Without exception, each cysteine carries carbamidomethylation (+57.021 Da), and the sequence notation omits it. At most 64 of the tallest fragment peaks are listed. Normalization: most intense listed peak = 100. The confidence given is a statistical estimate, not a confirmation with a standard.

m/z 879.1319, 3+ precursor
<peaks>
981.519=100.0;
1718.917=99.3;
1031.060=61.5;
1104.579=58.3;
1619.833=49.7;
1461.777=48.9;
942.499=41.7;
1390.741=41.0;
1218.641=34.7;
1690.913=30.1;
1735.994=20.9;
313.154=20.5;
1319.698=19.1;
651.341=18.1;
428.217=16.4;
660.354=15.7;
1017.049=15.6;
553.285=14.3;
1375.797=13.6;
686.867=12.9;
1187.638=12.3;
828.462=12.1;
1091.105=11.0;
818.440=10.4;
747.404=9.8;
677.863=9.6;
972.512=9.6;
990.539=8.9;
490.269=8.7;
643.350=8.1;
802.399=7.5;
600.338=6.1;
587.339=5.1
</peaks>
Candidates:
- ETLRNTLNYLTAASAVKDVFPSQP (firm)
Modified residues: none
Elemental formula: C117H187N31O38
Intensity explained: 85%
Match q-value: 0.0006
Protein's organism: Arabidopsis thaliana
Neutral mass: 2634.374 Da
What each peak is: 428.217 = y4 | 828.462 = b7 | 942.499 = b8 | 553.285 = b9²⁺ | 1218.641 = b10 | 1319.698 = b11 | 660.354 = b11²⁺ | 1390.741 = b12 | 1461.777 = b13 | 1619.833 = b15 | 1718.917 = b16 | 981.519 = b18²⁺ | 1031.060 = b19²⁺ | 1104.579 = b20²⁺ | 313.154 = y3-H2O | 651.341 = b11-H2O²⁺ | 686.867 = b12-H2O²⁺ | 972.512 = b18-H2O²⁺ | 1187.638 = b22-H2O²⁺ | 1690.913 = a16 | 490.269 = internal KDVF

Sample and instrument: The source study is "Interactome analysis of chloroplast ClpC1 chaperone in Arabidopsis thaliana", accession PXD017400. Origin (species): Arabidopsis thaliana. Sample details: material: rosette leaf, StrepTactin affinity eluate. Digestion protease: trypsin. Spectra from Q Exactive.